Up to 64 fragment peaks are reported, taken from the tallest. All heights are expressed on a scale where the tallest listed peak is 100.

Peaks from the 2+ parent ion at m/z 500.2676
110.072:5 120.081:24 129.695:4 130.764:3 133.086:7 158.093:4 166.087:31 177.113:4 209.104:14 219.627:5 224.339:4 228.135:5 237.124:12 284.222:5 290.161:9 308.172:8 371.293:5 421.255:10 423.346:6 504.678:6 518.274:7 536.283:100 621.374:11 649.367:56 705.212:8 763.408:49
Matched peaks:
ion	m/z
y1	166.087
y2	237.124
b2	209.104
b3	308.172
b4	421.255
b5	536.283
b6	649.367
b7	763.408
b3-H2O	290.161
b5-H2O	518.274
a6	621.374
int IN	228.135
H immonium	110.072
F immonium	120.081
Suggested sequence: HAVIDINAF
P(correct): 99%
Close rivals: none
Theoretical neutral mass: 998.5185 Da; Mass error: +2.1 ppm; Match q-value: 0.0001; Protein: Inositol-tetrakisphosphate 1-kinase (ITPK1, Q13572); Residues the ladder does not order: H1-A2

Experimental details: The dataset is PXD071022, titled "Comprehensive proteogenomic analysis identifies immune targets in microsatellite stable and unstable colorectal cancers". Sample: Homo sapiens. Keep in mind that nobody digested this sample with a protease before measuring it. For these measurements the instrument was Orbitrap Ascend.